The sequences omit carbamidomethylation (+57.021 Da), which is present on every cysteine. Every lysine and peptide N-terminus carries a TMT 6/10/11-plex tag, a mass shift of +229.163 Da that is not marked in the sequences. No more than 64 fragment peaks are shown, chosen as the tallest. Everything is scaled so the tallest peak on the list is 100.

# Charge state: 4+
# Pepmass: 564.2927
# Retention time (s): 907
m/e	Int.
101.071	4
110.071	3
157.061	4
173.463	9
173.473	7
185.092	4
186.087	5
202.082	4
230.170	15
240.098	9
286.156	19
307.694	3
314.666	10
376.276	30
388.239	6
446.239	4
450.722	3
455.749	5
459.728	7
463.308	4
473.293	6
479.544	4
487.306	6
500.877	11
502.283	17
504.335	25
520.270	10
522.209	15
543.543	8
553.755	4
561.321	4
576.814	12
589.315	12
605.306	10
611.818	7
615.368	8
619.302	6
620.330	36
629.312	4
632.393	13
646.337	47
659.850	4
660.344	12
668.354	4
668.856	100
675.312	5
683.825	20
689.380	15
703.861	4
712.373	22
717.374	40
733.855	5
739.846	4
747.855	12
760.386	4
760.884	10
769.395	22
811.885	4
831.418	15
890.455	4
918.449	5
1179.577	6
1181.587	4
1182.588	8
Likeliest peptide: GTNSGANSPSIEQQQQK with a sodium ion in place of a proton (+21.982 Da) (unlocalised)
Estimated confidence: 90%
Species: Chaetomium thermophilum; Precursor neutral mass: 2253.142 Da
Annotation: 101.071 [imm(Q)], 185.092 [internal SP], 186.087 [internal AN], 202.082 [internal NS], 230.170 [cleaved tag], 376.276 [y1], 388.239 [b2], 487.306 [y2-NH3], 502.283 [b3], 504.335 [y2], 520.270 [y6^2], 561.321 [a4], 576.814 [y7^2], 589.315 [b4], 611.818 [y8-NH3^2], 615.368 [y3-NH3], 620.330 [y8^2], 629.312 [b5-NH3], 632.393 [y3], 646.337 [b5], 659.850 [y9-H2O^2], 660.344 [y9-NH3^2], 668.856 [y9^2], 689.380 [a6], 703.861 [y10-NH3^2], 712.373 [y10^2], 717.374 [b6], 760.386 [y11-H2O^2], 760.884 [y11-NH3^2], 769.395 [y11^2], 831.418 [b7], 890.455 [a8], 918.449 [b8]

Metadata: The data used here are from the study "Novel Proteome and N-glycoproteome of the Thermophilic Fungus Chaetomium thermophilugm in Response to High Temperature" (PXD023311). The sample derives from Thermochaetoides thermophila. Experimental condition: strain: CGMCC 3.17990; material: mycelium; medium: CCM medium; time: 3 days growth; temperature: 30, 50 and 55 °C mixed in one TMT set; fraction: 1. Cleavage enzyme: trypsin. Note that the data were acquired on Q Exactive Plus with HCD fragmentation.